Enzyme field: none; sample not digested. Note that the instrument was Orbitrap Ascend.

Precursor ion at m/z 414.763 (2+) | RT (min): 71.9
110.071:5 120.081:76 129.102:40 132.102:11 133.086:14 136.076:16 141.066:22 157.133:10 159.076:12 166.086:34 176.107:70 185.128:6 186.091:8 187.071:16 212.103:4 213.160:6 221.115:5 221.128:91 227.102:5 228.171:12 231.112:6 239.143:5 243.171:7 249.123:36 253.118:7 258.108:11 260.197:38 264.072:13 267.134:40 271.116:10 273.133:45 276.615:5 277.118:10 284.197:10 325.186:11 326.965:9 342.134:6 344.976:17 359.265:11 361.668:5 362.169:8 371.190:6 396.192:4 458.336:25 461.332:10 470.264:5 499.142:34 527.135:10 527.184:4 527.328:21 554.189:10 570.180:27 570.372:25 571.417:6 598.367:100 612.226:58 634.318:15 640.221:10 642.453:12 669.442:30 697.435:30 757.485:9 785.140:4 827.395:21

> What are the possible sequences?
ADAIVVKL, 99%

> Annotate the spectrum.
- y1, 132.10
- a2, 159.08
- b2, 187.07
- y2-NH3, 243.17
- b3, 258.11
- y2, 260.20
- y3, 359.27
- b4, 371.19
- y4, 458.34
- b5, 470.26
- y5, 571.42
- y6, 642.45
- y7, 757.49